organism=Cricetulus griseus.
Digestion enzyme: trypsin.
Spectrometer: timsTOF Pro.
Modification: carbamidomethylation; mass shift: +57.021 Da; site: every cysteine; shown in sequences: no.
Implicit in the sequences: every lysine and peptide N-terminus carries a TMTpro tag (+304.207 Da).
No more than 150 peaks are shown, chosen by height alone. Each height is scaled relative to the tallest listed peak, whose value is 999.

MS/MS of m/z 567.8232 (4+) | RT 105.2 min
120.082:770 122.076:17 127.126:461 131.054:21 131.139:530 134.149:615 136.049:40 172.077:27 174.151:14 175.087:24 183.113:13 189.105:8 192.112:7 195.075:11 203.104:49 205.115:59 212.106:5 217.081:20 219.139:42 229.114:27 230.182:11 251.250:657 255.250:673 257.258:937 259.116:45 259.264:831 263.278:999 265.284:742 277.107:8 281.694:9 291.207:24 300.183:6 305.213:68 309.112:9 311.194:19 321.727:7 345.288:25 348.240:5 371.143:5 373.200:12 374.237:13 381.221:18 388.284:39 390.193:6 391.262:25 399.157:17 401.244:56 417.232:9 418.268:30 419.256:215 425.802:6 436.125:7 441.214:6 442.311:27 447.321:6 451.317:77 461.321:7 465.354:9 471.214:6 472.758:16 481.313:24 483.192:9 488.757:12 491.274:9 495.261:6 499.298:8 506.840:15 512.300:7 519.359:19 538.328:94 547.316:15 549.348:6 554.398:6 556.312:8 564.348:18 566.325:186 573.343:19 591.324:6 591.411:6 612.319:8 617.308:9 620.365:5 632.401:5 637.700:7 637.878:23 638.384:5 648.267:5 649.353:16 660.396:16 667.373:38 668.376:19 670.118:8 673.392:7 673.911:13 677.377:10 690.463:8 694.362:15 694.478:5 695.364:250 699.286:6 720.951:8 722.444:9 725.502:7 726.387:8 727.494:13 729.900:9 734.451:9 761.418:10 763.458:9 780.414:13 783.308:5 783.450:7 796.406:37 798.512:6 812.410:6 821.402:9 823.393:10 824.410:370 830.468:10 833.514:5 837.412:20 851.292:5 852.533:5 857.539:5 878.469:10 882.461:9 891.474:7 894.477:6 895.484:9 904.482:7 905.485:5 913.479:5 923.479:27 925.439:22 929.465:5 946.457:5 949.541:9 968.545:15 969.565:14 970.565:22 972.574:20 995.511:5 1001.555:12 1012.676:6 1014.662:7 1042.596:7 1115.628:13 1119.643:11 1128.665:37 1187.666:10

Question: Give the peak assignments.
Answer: 451.317 y1, 442.311 y2++, 1012.676 y3, 506.840 y3++, 564.348 y4++, 637.878 y5++, 673.392 y6++, 419.256 b1, 695.364 b3, 824.410 b4, 923.479 b5, 391.262 a1, 538.328 a2, 667.373 a3, 895.484 a5, 677.377 int. DEK, 120.082 immonium F, 305.213 intact tag, 127.126 reporter, 131.139 reporter, 134.149 reporter, 638.384 y5++ iso1, 668.376 a3 iso1

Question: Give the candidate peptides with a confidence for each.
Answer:
  NFEEVAFDEKK	near certain, 99%

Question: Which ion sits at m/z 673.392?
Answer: For m/z 673.392, the assignment is y6++: the last 6 residues (AFDEKK), charge 2+.

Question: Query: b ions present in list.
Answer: b1, b3, b4 and b5.

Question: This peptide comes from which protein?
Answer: Protein disulfide-isomerase (P4HB, Q8R4U2), residues 378 to 388 (other genes whose proteins hold it: 3).